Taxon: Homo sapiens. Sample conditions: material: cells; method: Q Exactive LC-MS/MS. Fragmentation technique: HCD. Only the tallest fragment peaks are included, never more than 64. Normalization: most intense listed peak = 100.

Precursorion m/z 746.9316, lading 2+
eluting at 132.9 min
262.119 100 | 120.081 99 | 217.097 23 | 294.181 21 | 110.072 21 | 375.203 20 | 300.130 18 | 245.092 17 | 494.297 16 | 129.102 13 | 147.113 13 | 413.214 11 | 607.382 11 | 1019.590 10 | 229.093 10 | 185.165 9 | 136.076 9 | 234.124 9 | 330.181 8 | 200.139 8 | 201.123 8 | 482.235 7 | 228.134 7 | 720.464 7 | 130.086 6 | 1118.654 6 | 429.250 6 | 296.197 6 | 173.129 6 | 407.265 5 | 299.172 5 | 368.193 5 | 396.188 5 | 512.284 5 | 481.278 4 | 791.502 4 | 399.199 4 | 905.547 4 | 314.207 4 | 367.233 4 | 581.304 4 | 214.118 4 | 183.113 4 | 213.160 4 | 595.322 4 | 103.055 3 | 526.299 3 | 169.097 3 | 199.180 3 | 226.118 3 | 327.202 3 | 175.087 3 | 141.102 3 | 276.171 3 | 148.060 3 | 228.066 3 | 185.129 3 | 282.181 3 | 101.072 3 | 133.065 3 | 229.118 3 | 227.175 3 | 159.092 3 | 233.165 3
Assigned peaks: 147.113 = y1, 294.181 = y2, 407.265 = y3, 494.297 = y4, 607.382 = y5, 720.464 = y6, 791.502 = y7, 905.547 = y8, 1019.590 = y9, 1118.654 = y10, 262.119 = b2, 375.203 = b3, 129.102 = y1-H2O, 130.086 = y1-NH3, 276.171 = y2-H2O, 245.092 = b2-NH3, 234.124 = a2, 173.129 = int. LS-CO, 183.113 = int. LS-H2O, 185.129 = int. AL, 185.165 = int. LV-CO, 199.180 = int. LL-CO, 200.139 = int. NL-CO, 201.123 = int. LS, 213.160 = int. LV, 214.118 = int. VN, 227.175 = int. LL, 228.134 = int. NL, 229.093 = int. NN, 296.197 = int. LLS-H2O, 299.172 = int. NAL, 300.130 = int. NNA, 314.207 = int. LLS, 327.202 = int. NLV, 399.199 = int. VNNA, 413.214 = int. NNAL, 120.081 = imm. F
Putative peptide: FNLVNNALLSIFK (99%)
Calculated mass: 1491.8449 Da; Cleavages seen: 11 of 12; Protein match: Apoptosis inhibitor 5 (API5, Q9BZZ5); Protein's organism: Homo sapiens; Residues the ladder does not order: F1-N2